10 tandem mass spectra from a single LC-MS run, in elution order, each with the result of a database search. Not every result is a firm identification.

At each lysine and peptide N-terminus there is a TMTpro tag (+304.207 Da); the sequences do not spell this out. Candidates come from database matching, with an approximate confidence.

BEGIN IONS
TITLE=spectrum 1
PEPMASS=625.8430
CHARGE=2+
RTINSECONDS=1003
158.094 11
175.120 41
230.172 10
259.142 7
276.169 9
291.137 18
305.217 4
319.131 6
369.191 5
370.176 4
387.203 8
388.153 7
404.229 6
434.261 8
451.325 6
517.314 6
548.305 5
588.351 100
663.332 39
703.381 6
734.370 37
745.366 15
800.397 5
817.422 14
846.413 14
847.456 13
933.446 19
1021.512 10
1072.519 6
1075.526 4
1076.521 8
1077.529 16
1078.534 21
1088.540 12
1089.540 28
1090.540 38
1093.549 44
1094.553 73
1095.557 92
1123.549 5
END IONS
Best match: ENDAIQTR, secure
Protein's organism: Mus musculus
Peak labels:
158.094: y1-NH3
175.120: y1
259.142: y2-NH3
276.169: y2
305.217: whole tag
387.203: y3-NH3
404.229: y3
434.261: b1
517.314: y4
548.305: b2
588.351: y5
663.332: b3
703.381: y6
734.370: b4
800.397: y7-NH3
817.422: y7
847.456: b5

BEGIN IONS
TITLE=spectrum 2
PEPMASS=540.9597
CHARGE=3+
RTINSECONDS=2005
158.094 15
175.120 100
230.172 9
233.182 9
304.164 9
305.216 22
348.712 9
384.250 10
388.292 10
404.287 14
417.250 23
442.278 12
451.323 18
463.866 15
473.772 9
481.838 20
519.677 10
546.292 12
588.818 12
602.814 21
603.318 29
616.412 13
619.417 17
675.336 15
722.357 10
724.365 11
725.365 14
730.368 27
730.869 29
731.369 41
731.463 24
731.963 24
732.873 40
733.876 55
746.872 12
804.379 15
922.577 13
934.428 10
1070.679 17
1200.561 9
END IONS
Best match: VRQEEEELER, secure
Protein's organism: Mus musculus
Peak labels:
158.094: y1-NH3
175.120: y1
304.164: y2
305.216: whole tag
404.287: b1
417.250: y3
473.772: b5++
546.292: y4
602.814: b7++
603.318: b7++ iso1
675.336: y5
804.379: y6
1200.561: y9-NH3

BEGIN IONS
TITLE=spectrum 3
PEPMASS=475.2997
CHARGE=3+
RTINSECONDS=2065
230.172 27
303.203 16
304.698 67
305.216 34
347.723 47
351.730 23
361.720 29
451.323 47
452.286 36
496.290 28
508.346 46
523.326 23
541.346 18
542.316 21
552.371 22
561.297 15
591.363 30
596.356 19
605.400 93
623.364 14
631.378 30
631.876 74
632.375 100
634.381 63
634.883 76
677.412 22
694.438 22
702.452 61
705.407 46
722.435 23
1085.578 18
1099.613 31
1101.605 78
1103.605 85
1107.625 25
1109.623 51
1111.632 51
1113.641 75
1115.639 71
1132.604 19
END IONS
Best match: FRNPPGK, secure
Protein's organism: Mus musculus
Peak labels:
303.203: y3++
304.698: b2++
305.216: whole tag
351.730: y4++
361.720: b3++
451.323: y1
452.286: b1
508.346: y2
591.363: b2-NH3
605.400: y3
694.438: a3
702.452: y4
705.407: b3-NH3
722.435: b3

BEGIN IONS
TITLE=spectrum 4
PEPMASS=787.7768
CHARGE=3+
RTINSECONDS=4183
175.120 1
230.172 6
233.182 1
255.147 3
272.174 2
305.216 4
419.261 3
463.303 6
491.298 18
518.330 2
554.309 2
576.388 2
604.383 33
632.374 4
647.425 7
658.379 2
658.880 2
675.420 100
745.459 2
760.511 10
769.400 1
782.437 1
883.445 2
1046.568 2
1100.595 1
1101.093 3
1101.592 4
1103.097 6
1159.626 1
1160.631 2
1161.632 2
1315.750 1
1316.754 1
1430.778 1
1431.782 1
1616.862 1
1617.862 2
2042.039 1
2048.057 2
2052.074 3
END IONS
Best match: NVNLWDKNSQGGPAPR, secure
Protein's organism: Mus musculus
Peak labels:
175.120: y1
255.147: y2-NH3
272.174: y2
305.216: whole tag
419.261: b1
518.330: b2
554.309: y6
604.383: a3
632.374: b3
658.379: y10++
658.880: y10++ iso1
745.459: b4
769.400: y8
883.445: y9
1046.568: b6
1315.750: y10
1316.754: y10 iso1
1430.778: y11
1431.782: y11 iso1
1616.862: y12
1617.862: y12 iso1

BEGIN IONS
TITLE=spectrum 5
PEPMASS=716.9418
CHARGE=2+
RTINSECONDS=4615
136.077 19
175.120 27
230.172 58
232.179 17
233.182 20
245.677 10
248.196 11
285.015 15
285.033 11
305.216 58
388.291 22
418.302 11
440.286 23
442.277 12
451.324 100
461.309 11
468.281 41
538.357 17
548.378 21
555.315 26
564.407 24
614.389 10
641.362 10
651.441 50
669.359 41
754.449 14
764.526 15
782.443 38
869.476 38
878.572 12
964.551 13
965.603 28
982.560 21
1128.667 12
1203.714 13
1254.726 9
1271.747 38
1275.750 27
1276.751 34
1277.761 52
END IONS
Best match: YSNLSLK, secure
Protein's organism: Mus musculus
Peak labels:
136.077: imm(Y)
305.216: whole tag
440.286: a1
451.324: y1
468.281: b1
555.315: b2
564.407: y2
641.362: a3
651.441: y3
669.359: b3
754.449: a4
764.526: y4
782.443: b4
869.476: b5
878.572: y5
964.551: b6-H2O
965.603: y6
982.560: b6

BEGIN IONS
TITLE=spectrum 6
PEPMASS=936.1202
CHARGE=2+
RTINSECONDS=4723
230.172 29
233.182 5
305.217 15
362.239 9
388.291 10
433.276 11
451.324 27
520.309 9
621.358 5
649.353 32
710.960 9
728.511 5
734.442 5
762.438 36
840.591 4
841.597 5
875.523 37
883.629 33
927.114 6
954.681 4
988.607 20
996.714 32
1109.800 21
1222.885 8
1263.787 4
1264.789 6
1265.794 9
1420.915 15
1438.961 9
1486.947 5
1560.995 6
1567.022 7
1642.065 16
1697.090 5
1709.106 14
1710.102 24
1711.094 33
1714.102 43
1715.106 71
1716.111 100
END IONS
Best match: GASEIILKK, uncertain; alternatively GASEILLKK, uncertain
I/L variants: identical fragment masses.
Peak labels, taking the likeliest candidate:
305.217: whole tag
362.239: b1
433.276: b2
451.324: y1
520.309: b3
621.358: a4
649.353: b4
710.960: b8++
734.442: a5
762.438: b5
875.523: b6
883.629: y2
927.114: p-H2O++
988.607: b7
996.714: y3
1109.800: y4
1222.885: y5
1420.915: b8
1438.961: y7

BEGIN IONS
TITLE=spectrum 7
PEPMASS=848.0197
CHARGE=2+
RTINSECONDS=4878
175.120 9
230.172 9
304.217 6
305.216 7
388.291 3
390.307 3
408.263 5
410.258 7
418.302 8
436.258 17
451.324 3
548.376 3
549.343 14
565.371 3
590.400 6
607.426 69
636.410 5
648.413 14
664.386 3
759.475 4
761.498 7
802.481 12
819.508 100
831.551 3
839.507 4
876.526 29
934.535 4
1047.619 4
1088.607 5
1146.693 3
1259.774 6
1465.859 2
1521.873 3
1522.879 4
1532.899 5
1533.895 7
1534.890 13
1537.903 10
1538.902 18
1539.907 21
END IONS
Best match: MLVIDPDKR, secure
Protein's organism: Mus musculus
Peak labels:
175.120: y1
305.216: whole tag
408.263: a1
410.258: y4++
436.258: b1
549.343: b2
590.400: y2-NH3
607.426: y2
648.413: b3
761.498: b4
802.481: y4-NH3
819.508: y4
839.507: p-NH3++
876.526: b5
934.535: y5
1047.619: y6
1088.607: b7
1146.693: y7
1259.774: y8

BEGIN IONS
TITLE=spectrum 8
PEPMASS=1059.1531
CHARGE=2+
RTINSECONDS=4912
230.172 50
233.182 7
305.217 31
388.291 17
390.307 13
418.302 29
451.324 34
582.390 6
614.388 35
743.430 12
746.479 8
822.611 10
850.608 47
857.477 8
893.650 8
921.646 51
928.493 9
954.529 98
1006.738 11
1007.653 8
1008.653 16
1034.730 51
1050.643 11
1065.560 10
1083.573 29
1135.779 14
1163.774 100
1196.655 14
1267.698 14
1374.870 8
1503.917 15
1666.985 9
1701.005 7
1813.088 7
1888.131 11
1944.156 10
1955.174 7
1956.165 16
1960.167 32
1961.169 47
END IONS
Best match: LKAIEPNEYK, secure
Protein's organism: Mus musculus
Peak labels:
305.217: whole tag
390.307: a1
418.302: b1
451.324: y1
582.390: b5++
614.388: y2
743.430: y3
746.479: KAIE internal
822.611: a2
850.608: b2
857.477: y4
893.650: a3
921.646: b3
954.529: y5
1006.738: a4
1034.730: b4
1050.643: p-NH3++
1065.560: y6-H2O
1083.573: y6
1135.779: a5
1163.774: b5
1196.655: y7
1267.698: y8
1374.870: b7
1503.917: b8
1666.985: b9

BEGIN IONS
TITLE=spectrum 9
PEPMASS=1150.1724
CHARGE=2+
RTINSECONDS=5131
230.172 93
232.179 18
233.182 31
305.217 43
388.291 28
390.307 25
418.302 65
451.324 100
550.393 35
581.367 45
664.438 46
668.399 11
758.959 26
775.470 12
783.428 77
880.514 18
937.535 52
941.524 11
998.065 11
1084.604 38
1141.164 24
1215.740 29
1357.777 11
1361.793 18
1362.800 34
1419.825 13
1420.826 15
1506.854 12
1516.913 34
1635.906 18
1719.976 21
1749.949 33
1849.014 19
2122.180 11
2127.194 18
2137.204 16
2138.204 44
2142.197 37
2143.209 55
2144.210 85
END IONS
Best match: LYSDKFGSENVK, secure
Protein's organism: Mus musculus
Peak labels:
305.217: whole tag
390.307: a1
418.302: b1
451.324: y1
550.393: y2
581.367: b2
664.438: y3
668.399: b3
758.959: y8++
775.470: y4-H2O
783.428: b4
880.514: y5
937.535: y6
941.524: y11++
1084.604: y7
1141.164: p-H2O++
1215.740: b5
1362.800: b6
1419.825: b7
1420.826: b7 iso1
1506.854: b8
1516.913: y8
1635.906: b9
1749.949: b10
1849.014: b11

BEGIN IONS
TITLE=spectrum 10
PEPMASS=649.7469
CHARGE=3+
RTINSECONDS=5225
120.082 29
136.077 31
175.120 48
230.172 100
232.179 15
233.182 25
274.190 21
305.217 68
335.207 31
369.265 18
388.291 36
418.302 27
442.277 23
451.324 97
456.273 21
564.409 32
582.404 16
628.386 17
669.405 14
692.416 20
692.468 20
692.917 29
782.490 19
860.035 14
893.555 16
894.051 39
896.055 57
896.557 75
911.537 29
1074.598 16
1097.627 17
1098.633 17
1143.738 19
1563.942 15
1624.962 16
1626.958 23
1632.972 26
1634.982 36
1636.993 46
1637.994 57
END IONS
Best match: KLFEEQLK, secure
Protein's organism: Mus musculus
Peak labels:
120.082: imm(F)
305.217: whole tag
369.265: b1++
451.324: y1
564.409: y2
628.386: b5++
692.416: b6++
692.468: y3
692.917: b6++ iso1
1097.627: y6
1098.633: y6 iso1

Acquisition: The biological source of the sample is Mus musculus. Sample conditions: run type: fraction series; material: neocortex; fraction: basic pH fraction 20. The digesting enzyme was trypsin. Mass spectrometer: Orbitrap Exploris 480. Fragmentation method: HCD.